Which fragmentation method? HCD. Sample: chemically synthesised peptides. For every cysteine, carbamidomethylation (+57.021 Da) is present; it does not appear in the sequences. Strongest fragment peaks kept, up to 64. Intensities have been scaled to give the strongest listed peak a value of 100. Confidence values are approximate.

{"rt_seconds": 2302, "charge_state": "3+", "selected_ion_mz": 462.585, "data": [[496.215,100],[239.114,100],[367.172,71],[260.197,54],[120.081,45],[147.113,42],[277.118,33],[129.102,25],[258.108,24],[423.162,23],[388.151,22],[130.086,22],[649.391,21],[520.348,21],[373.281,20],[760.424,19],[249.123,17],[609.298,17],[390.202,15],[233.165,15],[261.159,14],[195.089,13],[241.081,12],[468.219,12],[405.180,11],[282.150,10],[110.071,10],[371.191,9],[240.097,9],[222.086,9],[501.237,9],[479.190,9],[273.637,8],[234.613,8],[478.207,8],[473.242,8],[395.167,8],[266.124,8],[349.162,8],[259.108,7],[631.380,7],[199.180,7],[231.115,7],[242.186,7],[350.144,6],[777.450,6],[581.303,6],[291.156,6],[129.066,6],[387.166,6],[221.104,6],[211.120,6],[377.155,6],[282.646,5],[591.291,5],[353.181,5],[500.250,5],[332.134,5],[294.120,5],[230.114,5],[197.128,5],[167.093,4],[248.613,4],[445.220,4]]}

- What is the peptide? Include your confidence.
  THQELQEFLLK
Probability correct: 99%

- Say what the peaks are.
  147.113	y1
260.197	y2
373.281	y3
520.348	y4
649.391	y5
777.450	y6
239.114	b2
367.172	b3
496.215	b4
248.613	b4²⁺
609.298	b5
129.102	y1-H2O
130.086	y1-NH3
242.186	y2-H2O
631.380	y5-H2O
760.424	y6-NH3
221.104	b2-H2O
349.162	b3-H2O
350.144	b3-NH3
478.207	b4-H2O
479.190	b4-NH3
240.097	b4-NH3²⁺
591.291	b5-H2O
211.120	a2
468.219	a4
581.303	a5
230.114	int. QE-CO
233.165	int. FL-CO
249.123	int. EF-CO
258.108	int. QE
259.108	int. EF-H2O
261.159	int. FL
266.124	int. HQ
277.118	int. EF
353.181	int. QEL-H2O
371.191	int. QEL
377.155	int. HQE-H2O
387.166	int. QEF-H2O
390.202	int. EFL
395.167	int. HQE
405.180	int. QEF
110.071	immonium H
120.081	immonium F

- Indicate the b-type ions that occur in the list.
  b2, b3, b4 and b5.

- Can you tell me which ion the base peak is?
  That's b4 at m/z 496.215, in other words the first 4 residues (THQE), charge 1+.